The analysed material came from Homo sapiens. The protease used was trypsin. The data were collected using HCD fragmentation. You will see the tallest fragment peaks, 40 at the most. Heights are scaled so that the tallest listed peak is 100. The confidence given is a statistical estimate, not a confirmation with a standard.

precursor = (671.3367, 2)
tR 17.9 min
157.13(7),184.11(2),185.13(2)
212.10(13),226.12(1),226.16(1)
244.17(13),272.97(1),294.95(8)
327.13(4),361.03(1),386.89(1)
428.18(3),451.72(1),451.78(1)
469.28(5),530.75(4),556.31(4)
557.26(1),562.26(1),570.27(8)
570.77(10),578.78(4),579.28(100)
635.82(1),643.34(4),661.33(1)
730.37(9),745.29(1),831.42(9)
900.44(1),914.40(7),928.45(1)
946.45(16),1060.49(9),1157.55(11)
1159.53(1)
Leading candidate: ALPNN[Deamidated]TSSSPQPK
Est. probability: 98%
Mods: deamidation on N5
Monoisotopic mass: 1340.6572 Da
Mass error: +1.2 ppm
Protein's organism: Homo sapiens
Neutral mass: 1340.659 Da
Fragment matches:
mz,ion
579.28,y11(2+)
946.45,y9
212.10,int. PN
244.17,y2
1157.55,y11
570.77,y11-NH3(2+)
831.42,y8
1060.49,y10
730.37,y7
570.27,y11-H2O(2+)
157.13,a2
469.28,y4
530.75,y10(2+)
327.13,int. PNN[Deamidated]
643.34,y6
556.31,y5
428.18,int. PNN[Deamidated]T
185.13,b2
184.11,int. PN-CO
226.12,int. PQ
928.45,y9-H2O
635.82,y12(2+)
226.16,y2-H2O